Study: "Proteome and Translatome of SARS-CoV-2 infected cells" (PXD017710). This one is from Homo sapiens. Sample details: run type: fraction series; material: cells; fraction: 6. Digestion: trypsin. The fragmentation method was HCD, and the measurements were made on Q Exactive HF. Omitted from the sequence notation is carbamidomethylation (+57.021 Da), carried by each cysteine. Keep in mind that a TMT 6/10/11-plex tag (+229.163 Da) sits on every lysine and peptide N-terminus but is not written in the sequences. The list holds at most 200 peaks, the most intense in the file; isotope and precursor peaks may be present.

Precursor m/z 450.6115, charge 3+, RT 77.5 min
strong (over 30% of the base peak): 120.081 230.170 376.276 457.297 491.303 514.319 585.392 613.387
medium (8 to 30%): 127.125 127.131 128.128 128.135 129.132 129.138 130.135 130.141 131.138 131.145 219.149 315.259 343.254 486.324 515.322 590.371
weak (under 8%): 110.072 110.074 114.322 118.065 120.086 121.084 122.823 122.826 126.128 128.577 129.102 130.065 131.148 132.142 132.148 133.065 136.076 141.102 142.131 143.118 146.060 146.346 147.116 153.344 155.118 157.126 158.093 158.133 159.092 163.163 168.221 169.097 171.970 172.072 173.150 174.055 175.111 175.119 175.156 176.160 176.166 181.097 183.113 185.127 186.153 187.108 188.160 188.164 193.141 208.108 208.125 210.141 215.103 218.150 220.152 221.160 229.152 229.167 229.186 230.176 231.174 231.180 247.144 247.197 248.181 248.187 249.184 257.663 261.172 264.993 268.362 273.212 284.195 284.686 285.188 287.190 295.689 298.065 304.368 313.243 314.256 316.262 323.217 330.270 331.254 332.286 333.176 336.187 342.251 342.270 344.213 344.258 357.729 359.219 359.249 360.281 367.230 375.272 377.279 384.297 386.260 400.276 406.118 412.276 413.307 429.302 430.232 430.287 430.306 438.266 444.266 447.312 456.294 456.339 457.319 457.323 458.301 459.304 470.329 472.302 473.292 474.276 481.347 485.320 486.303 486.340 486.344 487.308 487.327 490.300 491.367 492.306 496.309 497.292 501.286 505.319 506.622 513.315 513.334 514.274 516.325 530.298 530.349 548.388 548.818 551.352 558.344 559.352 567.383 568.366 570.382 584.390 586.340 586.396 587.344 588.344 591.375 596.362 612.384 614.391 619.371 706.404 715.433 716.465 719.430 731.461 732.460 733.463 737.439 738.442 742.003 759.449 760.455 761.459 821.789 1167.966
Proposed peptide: INGVFVDK (confidence 99%)
Elemental formula: C57[13C]8H106N12[15N]2O16
Monoisotopic mass: 1348.8120 Da
Mass error: +0.5 ppm
Cleavages seen: 7 of 7
Taxon: Homo sapiens
Measured neutral mass: 1348.813 Da
Order not shown by the fragments: none
Explained peaks: 376.276 y1; 491.303 y2; 590.371 y3; 295.689 y3²⁺; 737.439 y4; 343.254 b1; 457.297 b2; 514.319 b3; 613.387 b4; 760.455 b5; 359.249 y1-NH3; 473.292 y2-H2O; 474.276 y2-NH3; 719.430 y4-H2O; 438.266 y6-H2O²⁺; 496.309 b3-H2O; 497.292 b3-NH3; 596.362 b4-NH3; 315.259 a1; 429.302 a2; 486.324 a3; 585.392 a4; 732.460 a5; 172.072 int(NG); 187.108 int(VD-CO); 215.103 int(VD); 219.149 int(VF-CO); 247.144 int(VF); 120.081 Imm-F; 230.170 whole tag; 126.128 reporter ion; 127.125 reporter ion; 127.131 reporter ion; 128.128 reporter ion; 128.135 reporter ion; 129.132 reporter ion; 129.138 reporter ion; 130.135 reporter ion; 130.141 reporter ion; 131.138 reporter ion; 131.145 reporter ion; 131.148 reporter ion; 121.084 Imm-F isotope; 132.142 reporter ion isotope; 132.148 reporter ion isotope; 220.152 int(VF-CO) isotope; 231.174 whole tag isotope; 316.262 a1 isotope; 344.258 b1 isotope; 377.279 y1 isotope; 430.306 a2 isotope; 458.301 b2 isotope; 459.304 b2 2nd isotope; 492.306 y2 isotope; 515.322 b3 isotope; 516.325 b3 2nd isotope; 586.396 a4 isotope; 591.375 y3 isotope; 614.391 b4 isotope; 733.463 a5 isotope; 738.442 y4 isotope; 761.459 b5 isotope